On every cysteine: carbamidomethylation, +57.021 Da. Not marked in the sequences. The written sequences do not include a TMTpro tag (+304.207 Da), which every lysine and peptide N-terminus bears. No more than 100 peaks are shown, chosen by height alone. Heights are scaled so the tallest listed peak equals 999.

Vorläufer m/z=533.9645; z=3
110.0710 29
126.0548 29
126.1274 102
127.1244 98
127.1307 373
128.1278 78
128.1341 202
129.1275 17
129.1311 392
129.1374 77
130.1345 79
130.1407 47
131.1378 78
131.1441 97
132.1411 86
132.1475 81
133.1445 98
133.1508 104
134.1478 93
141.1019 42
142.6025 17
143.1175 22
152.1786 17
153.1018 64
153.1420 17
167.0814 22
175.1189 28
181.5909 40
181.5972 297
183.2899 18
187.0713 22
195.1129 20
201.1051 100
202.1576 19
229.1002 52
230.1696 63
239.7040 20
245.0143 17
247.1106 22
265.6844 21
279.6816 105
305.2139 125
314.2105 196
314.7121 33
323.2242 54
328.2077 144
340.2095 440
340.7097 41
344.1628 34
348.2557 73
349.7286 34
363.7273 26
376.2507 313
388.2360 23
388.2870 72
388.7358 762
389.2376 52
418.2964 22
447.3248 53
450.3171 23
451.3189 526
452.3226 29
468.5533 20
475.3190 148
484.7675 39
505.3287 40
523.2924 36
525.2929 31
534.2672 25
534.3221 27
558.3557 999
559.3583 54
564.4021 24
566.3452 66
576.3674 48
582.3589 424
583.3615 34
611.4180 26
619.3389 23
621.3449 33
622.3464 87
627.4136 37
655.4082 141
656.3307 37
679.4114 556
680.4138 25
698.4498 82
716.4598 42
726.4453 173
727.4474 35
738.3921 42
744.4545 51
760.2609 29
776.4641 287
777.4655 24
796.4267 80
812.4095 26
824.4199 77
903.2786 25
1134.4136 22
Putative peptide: AVT(+79.97)PAPPMK
Confidence in the match: 0.99
Formula: C57[13C]14H121N12[15N]4O20PS; Calculated mass: 1598.8752 Da; Precursor error: -2.2 ppm; Bonds covered: 7 of 8; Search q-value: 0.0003; Protein: NADH dehydrogenase [ubiquinone] 1 alpha subcomplex subunit 7 (Ndufa7, Q9Z1P6); Location: 94-102; Precursor neutral mass: 1598.872 Da
Explained peaks: 451.3189 -> y1+ | 582.3589 -> y2+ | 679.4114 -> y3+ | 340.2095 -> y3++ | 776.4641 -> y4+ | 388.7358 -> y4++ | 376.2507 -> b1+ | 475.3190 -> b2+ | 656.3307 -> b3+ | 824.4199 -> b5+ | 558.3557 -> b3-H3PO4+ | 655.4082 -> b4-H3PO4+ | 726.4453 -> b5-H3PO4+ | 348.2557 -> a1+ | 447.3248 -> a2+ | 796.4267 -> a5+ | 195.1129 -> int(PP) | 201.1051 -> int(PM-CO) | 229.1002 -> int(PM) | 305.2139 -> tag ion | 126.1274 -> reporter | 127.1244 -> reporter | 127.1307 -> reporter | 128.1278 -> reporter | 128.1341 -> reporter | 129.1275 -> reporter | 129.1311 -> reporter | 129.1374 -> reporter | 130.1345 -> reporter | 130.1407 -> reporter | 131.1378 -> reporter | 131.1441 -> reporter | 132.1411 -> reporter | 132.1475 -> reporter | 133.1445 -> reporter | 133.1508 -> reporter | 134.1478 -> reporter | 340.7097 -> y3++ iso1 | 389.2376 -> y4++ iso1 | 452.3226 -> y1+ iso1 | 559.3583 -> b3-H3PO4+ iso1 | 583.3615 -> y2+ iso1 | 680.4138 -> y3+ iso1 | 727.4474 -> b5-H3PO4+ iso1 | 777.4655 -> y4+ iso1

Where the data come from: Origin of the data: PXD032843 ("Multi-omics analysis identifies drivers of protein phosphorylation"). Sample from Mus musculus. Experimental condition: strain: Collaborative Cross strains (mixed in multiplex); material: heart; treatment: fasted 6 hours; extract: Fe-NTA phosphopeptide enrichment; multiplexed samples: male and female mice of 58 Collaborative Cross strains plus pooled reference. Proteins were cut into peptides with trypsin. Precursors were fragmented using HCD.